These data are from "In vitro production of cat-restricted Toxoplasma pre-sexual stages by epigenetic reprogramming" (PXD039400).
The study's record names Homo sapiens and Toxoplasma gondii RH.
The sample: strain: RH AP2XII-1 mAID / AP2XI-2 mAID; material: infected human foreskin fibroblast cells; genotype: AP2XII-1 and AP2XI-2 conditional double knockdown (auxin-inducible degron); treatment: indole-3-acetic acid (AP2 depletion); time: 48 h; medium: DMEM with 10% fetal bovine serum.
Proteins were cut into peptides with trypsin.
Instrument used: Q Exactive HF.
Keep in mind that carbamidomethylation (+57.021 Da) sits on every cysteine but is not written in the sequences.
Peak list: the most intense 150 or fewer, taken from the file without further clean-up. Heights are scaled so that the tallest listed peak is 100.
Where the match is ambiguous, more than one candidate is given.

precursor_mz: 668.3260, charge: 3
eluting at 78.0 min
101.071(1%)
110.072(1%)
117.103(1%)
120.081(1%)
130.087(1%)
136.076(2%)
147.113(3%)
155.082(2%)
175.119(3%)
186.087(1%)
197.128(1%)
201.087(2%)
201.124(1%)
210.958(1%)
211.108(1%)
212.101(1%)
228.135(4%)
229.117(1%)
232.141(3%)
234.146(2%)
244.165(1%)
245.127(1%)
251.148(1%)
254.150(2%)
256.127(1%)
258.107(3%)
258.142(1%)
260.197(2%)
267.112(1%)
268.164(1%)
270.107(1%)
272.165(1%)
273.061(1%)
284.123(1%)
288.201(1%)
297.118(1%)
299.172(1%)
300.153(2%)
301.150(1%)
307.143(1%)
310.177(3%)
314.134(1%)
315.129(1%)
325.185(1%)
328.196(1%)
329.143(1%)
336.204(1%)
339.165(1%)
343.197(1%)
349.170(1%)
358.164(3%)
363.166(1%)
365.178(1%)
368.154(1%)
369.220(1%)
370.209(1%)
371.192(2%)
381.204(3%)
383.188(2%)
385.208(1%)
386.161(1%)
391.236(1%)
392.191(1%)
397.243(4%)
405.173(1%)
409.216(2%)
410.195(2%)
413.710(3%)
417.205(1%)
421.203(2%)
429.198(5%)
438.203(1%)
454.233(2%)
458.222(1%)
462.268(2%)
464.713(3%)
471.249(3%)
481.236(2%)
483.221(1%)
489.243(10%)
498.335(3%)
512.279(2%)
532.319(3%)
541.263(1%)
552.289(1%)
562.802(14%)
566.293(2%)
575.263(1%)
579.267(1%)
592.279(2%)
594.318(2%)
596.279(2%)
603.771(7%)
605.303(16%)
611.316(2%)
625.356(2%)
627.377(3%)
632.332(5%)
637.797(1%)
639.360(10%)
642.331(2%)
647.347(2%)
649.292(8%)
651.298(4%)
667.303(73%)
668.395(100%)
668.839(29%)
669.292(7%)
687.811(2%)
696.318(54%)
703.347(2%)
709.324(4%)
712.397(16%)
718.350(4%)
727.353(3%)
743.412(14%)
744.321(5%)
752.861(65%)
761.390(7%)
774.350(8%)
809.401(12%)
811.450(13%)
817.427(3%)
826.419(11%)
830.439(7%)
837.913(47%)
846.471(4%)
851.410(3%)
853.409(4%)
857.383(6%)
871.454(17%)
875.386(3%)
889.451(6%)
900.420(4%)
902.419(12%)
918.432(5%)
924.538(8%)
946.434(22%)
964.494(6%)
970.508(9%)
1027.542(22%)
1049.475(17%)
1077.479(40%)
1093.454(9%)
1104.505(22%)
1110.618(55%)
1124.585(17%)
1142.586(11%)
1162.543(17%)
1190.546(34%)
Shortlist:
1) GAAEGILGQGGDTDRPFEGR (prob. 0.99)
Molecular formula: C83H131N27O31
Theoretical neutral mass: 2001.9504 Da
Error: +2.9 ppm
Share of listed intensity explained: 23%
Bonds covered: 11 of 19
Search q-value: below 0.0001
Precursor neutral mass: 2001.956 Da
Stretches of unproven order: G1-E4, G8-Q9, G11-D12, T13-D14, P16-E18
Identified fragments: 175.119 = y1 +R, 232.141 = y2 +G, 605.303 = y5 +PFE, 381.204 = y6^2 +R, 489.243 = y8^2 +TD, 575.263 = y10^2 +GD, 603.771 = y11^2 +G, 696.318 = y13^2 +GQ, 752.861 = y14^2 +L, 809.401 = y15^2 +I, 837.913 = y16^2 +G, 329.143 = b4, 386.161 = b5 +G, 687.811 = y13-17^2, 368.154 = b5-18, 481.236 = b6-18, 594.318 = b7-18, 101.071 = a2, 301.150 = a4, 258.107 = internal-AEG, 299.172 = internal-LGQ, 300.153 = internal-EGI, 371.192 = internal-AEGI, 120.081 = imm. F